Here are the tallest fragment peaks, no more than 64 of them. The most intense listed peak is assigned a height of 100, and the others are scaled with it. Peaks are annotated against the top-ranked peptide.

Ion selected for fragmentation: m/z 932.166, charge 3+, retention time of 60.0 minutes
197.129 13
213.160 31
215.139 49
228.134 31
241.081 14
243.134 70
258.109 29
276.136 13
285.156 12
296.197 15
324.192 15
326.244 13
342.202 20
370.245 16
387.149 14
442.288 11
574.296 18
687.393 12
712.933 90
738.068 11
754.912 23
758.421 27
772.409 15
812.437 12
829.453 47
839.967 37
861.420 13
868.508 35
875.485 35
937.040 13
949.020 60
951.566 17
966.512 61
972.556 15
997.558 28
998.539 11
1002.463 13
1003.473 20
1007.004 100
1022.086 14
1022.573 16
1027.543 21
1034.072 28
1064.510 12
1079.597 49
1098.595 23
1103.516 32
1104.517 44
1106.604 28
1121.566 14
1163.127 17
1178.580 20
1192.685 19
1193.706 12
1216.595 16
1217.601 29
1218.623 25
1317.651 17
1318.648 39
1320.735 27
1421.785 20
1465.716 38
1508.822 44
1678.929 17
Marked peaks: y5 at 574.296 | y7 +AL at 758.421 | y8 +A at 829.453 | y9 +H at 966.512 | y10 +L at 1079.597 | y11 +I at 1192.685 | y13 +GA at 1320.735 | y14 +T at 1421.785 | y15 +S at 1508.822 | y15^2 at 754.912 | y17 +GI at 1678.929 | y17^2 at 839.967 | y18^2 +A at 875.485 | y19^2 +F at 949.020 | y21^2 +GI at 1034.072 | y22^2 +E at 1098.595 | y23^2 +E at 1163.127 | b2 +EL at 243.134 | b3 +V at 342.202 | y8-NH3 at 812.437 | y24-NH3^2 at 1218.623 | b3-H2O at 324.192 | a2 at 215.139 | int(LV) at 213.160 | int(VQ) at 228.134 | int(QE) at 258.109 | int(FAG) at 276.136 | int(QEE) at 387.149
Best match: ELVQEEGIFAGISTGAILHAALAQAER
Posterior probability: 99%
Lower-ranked matches: none
Modifications: none | Share of listed intensity explained: 51% | Source protein: O-phosphoserine sulfhydrylase (cysM, Q0RQL8) | Species: Frankia alni | Observed mass: 2793.476 Da | Stretches of unproven order: E1-L2, G7-I8, G11-I12, G15-A16, A21-L22, A23-R27

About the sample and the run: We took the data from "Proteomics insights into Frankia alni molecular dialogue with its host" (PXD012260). The sample was obtained from Frankia alni ACN14a. Conditions of this sample: strain: ACN14a. The protein sample was treated with trypsin for digestion. Acquired on Q Exactive.